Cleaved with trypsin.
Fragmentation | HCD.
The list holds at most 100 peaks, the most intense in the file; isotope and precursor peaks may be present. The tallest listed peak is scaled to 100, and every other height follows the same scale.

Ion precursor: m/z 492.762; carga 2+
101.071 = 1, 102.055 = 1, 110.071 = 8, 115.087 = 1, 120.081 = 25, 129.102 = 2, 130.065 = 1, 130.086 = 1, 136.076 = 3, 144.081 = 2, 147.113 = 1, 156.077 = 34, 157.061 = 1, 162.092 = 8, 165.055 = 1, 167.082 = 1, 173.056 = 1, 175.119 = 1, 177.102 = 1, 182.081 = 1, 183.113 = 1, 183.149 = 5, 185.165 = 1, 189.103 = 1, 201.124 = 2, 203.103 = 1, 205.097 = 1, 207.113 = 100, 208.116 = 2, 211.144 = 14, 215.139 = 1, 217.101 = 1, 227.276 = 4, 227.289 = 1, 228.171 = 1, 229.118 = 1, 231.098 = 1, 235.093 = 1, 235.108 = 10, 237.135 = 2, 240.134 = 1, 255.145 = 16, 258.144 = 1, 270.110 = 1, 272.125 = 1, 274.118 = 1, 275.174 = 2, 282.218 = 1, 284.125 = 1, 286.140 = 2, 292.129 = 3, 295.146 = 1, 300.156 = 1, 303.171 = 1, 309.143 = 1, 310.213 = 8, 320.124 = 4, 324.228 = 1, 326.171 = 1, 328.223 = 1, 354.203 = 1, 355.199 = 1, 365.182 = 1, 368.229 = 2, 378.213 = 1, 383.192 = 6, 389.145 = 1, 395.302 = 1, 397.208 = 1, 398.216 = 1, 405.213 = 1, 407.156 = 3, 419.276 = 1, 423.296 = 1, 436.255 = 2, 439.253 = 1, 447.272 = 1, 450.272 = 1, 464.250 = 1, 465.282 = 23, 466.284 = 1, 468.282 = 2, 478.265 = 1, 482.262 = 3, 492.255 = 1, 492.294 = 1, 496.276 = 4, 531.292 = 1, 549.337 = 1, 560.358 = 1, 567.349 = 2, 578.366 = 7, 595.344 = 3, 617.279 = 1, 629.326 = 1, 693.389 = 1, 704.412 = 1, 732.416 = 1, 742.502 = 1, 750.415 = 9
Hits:
#1 SFGDIPLVH, 99%
Modifications: none
Calculated mass: 983.5076 Da
Share of listed intensity explained: 80%
Cleavages seen: 7 of 8
Specificity: one end was not made by the enzyme
Order not shown by the fragments: S1-F2
Labelled peaks:
mz,ion
207.11,a2
156.08,y1
120.08,imm(F)
465.28,y4
255.15,y2
211.14,internal-IP
235.11,b2
750.42,y7
110.07,imm(H)
310.21,internal-PLV
578.37,y5
383.19,internal-GDIP
183.15,internal-IP-CO
320.12,internal-FGD
407.16,b4
292.13,b3
286.14,internal-GDI
208.12,a2 isotope
237.14,y2-H2O
368.23,y3
201.12,internal-DI-CO
447.27,y4-H2O
423.30,internal-IPLV
177.10,internal-FG-CO
205.10,internal-FG
274.12,b3-H2O
324.23,internal-IPL
693.39,y6
439.25,internal-DIPL
389.15,b4-H2O
326.17,internal-DIP
466.28,y4 isotope
229.12,internal-DI
173.06,internal-GD